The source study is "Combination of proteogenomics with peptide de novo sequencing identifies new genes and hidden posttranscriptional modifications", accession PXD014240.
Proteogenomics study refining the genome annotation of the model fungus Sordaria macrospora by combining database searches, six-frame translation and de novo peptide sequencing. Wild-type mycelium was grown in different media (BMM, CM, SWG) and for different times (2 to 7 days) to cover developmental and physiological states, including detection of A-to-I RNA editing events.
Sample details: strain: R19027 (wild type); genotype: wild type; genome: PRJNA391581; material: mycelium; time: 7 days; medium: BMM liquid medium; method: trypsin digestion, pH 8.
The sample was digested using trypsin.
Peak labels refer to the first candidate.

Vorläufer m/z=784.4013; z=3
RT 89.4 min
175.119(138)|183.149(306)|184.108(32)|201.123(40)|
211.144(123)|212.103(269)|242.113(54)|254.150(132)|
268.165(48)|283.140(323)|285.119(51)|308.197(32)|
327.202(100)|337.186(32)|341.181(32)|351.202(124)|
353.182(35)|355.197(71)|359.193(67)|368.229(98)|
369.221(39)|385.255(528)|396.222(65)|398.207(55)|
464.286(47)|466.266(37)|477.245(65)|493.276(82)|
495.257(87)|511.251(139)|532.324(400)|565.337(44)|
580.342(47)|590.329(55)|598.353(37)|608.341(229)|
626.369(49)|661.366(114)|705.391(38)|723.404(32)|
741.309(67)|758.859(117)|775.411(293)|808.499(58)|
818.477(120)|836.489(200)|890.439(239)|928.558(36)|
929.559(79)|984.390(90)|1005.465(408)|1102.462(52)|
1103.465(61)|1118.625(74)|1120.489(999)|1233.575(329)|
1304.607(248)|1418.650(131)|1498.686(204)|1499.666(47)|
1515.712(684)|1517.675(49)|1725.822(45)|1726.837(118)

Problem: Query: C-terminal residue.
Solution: Arginine (R).

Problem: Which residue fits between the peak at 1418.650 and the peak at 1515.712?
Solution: Measured gap 97.062 versus residue mass 97.053: a match to proline (P).

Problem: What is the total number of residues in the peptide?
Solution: The peptide has 22 residues.

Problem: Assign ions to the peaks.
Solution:
1120.489: y9
1515.712: y13
385.255: y3
1005.465: y8
532.324: y4
1233.575: y10
283.140: internal PNA
183.149: internal PI-CO
775.411: y6
212.103: internal PN
1304.607: y11
890.439: y7
608.341: b7-H2O
1498.686: y13-NH3
836.489: b9
511.251: internal PNALD
175.119: y1
254.150: b3-H2O
1418.650: y12
211.144: internal PI
818.477: b9-H2O
661.366: y5
368.229: y3-NH3
495.257: b6-H2O
493.276: internal PIPNA
1118.625: b12
355.197: internal ISGP
359.193: b4
396.222: internal IPNA
1103.465: y9-NH3
398.207: b5-H2O
242.113: internal SGP
268.165: internal GPI
201.123: internal IS
705.391: b8-H2O
308.197: internal PIP
184.108: internal PN-CO
723.404: b8
341.181: b4-H2O

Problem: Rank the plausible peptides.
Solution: GTISGPIPIPNALDDDNEFPIR, probability 0.99

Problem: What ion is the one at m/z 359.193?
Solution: mz=359.193; ion=b4; description=the first 4 residues (GTIS), charge 1+

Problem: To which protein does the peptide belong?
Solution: Uncharacterized protein (SMACR_00345, A0A8S8ZCJ5), residues 23 to 44.

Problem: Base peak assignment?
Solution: Peak at m/z 1120.489, assigned y9: the last 9 residues (DDDNEFPIR), charge 1+.

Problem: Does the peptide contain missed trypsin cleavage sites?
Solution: Zero.